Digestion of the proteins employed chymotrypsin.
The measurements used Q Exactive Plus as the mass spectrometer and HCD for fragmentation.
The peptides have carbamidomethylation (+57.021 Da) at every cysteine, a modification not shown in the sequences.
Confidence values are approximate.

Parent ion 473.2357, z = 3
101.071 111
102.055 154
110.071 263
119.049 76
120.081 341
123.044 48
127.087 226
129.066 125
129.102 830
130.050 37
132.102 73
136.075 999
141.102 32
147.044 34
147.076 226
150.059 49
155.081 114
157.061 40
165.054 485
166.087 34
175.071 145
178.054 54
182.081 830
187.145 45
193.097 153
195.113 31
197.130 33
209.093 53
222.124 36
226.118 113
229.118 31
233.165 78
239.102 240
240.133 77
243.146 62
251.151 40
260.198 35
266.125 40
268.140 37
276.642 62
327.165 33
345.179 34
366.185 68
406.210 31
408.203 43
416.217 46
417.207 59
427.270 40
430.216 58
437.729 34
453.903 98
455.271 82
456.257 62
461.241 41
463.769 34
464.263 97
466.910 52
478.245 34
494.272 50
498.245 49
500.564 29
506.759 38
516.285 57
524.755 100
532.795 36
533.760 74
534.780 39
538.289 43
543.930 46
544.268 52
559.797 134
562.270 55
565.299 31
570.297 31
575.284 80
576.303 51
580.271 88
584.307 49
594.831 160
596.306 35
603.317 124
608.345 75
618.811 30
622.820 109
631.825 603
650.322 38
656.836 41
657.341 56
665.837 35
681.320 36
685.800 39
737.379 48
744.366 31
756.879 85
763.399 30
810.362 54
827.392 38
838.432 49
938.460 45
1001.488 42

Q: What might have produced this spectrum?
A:
1. SSNKYTEKQIGY | firm

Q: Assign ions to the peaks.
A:
imm. Q	101.07
imm. E	102.06
imm. Y	136.08
a2	147.08
b2-H2O	157.06
b2	175.07
y1	182.08
y2	239.10
int. NKY	406.21
b4	417.21
b9-H2O^2	524.76
b9^2	533.76
y9^2	565.30
b5	580.27
y5	608.35
b11^2	618.81
y11-H2O^2	656.84
y11-H2O^2 13C	657.34
y11^2	665.84
b6	681.32
y6	737.38
b7	810.36
y7	838.43
b8	938.46
y8	1001.49

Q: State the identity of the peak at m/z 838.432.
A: m/z 838.432 is labelled y7, which refers to the last 7 residues (TEKQIGY), charge 1+.

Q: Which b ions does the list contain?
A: b2, b4, b5, b6, b7, b8, b9 and b11.

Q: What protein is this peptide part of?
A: AP-2 complex subunit alpha-1 (AP2A1, O95782), residues 84 to 95.

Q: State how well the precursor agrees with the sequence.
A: Error in ppm: -2.3 (calculated m/z 473.2368).